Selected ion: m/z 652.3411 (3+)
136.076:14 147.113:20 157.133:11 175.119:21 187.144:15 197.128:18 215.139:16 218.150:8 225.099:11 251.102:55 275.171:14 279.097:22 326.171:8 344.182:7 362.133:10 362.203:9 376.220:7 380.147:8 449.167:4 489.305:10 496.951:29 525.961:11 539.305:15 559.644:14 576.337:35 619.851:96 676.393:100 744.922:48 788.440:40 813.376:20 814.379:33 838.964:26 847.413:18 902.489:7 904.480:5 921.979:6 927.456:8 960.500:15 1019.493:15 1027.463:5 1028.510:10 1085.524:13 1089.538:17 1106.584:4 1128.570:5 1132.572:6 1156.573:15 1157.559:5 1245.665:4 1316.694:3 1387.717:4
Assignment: DYTSHLSPGSIIQPQRR
How sure: 90%
PTMs: none; Molecular formula: C84H135N27O27; Calculated monoisotopic mass: 1954.0021 Da; Share of listed intensity explained: 57%; Bond coverage: 7 of 16; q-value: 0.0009; Source protein: Nuclear receptor corepressor 2 (Ncor2, Q9WU42); Location: 48-64; Organism: Mus musculus; Residues whose order the peaks leave open: D1-Y2, P8-R16
Labelled peaks: y12++ at 676.393, y11++ at 619.851, a2 at 251.102, y13++ at 744.922, y14++ at 788.440, y10++ at 576.337, y15++ at 838.964, b2 at 279.097, y1 at 175.119, y4-NH3 at 539.305, immonium Y at 136.076, y15+++ at 559.644, y14+++ at 525.961, int. SH at 225.099, b3-H2O at 362.133, b3 at 380.147, b4-H2O at 449.167
Another precursor seems to contribute: LAQQQAALLMQQEERAK (3+, m/z 652.68): y1 at 147.113, y2 at 218.150, y8 at 1019.493, y9 at 1132.572, y10 at 1245.665, y11 at 1316.694

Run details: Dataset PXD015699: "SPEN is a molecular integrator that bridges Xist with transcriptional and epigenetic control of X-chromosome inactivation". Species of origin: Mus musculus. Sample conditions: material: nuclear extract; extract: GFP-trap immunoprecipitate. The protease used was trypsin. Instrument: Q Exactive HF-X; fragmentation: HCD.